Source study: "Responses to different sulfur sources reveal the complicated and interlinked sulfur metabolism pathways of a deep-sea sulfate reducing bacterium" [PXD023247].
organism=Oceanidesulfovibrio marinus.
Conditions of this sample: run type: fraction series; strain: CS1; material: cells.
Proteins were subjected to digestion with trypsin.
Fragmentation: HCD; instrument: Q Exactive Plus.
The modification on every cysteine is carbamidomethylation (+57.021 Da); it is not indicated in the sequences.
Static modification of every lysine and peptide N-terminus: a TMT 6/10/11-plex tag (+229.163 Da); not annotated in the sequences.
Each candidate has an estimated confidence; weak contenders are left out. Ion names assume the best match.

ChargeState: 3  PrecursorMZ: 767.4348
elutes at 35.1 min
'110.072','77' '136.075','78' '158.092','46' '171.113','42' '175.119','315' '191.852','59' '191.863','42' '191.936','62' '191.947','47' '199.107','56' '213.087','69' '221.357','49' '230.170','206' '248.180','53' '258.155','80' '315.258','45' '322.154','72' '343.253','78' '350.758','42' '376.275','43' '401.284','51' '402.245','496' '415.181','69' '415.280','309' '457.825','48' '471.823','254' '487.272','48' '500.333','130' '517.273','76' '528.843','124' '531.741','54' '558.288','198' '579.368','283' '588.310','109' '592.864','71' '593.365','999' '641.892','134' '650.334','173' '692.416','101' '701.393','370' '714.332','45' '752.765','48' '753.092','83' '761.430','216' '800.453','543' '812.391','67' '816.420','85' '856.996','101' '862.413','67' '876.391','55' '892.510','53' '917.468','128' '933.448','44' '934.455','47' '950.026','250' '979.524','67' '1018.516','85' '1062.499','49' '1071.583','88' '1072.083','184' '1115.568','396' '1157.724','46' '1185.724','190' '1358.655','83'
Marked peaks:
- 593.365: b7++
- 800.453: b11++
- 402.245: y3+
- 1115.568: y10+
- 701.393: y6+
- 175.119: y1+
- 415.280: b3++
- 471.823: b4++
- 950.026: b14++
- 761.430: precursor-H2O+++
- 230.170: whole tag
- 558.288: y10++
- 1185.724: b7+
- 641.892: b8++
- 500.333: b5++
- 917.468: y8+
- 528.843: b6++
- 588.310: y5+
- 856.996: b12++
- 692.416: b9++
- 816.420: y7+
- 1018.516: y9+
- 1358.655: y13+
- 343.253: b1+
- 517.273: y4+
- 415.181: internal PTTD
- 979.524: y16++
- 199.107: internal PT
- 892.510: b13++
- 1157.724: a7+
- 158.092: y1-NH3+
- 315.258: a1+
- 171.113: internal LG
- 350.758: b2++
Sequence: IKELGGEPTTDLADQVR
Confidence: confident
Other candidates: nothing close
Precursor mass error: +1.6 ppm; Protein match: Bacterioferritin (DQK91_16975, A0A6P1ZEG7); Precursor neutral mass: 2299.283 Da; Order not fixed by the main ion series: Q15-V16
Looks chimeric with: EQYPDAECTVYYIDM(+15.99)R, 3+, precursor 766.68. Ions: y2+ 322.154, b2+ 487.272, b3+ 650.334, b5+ 862.413, y6+ 876.391, b6+ 933.448, b7+ 1062.499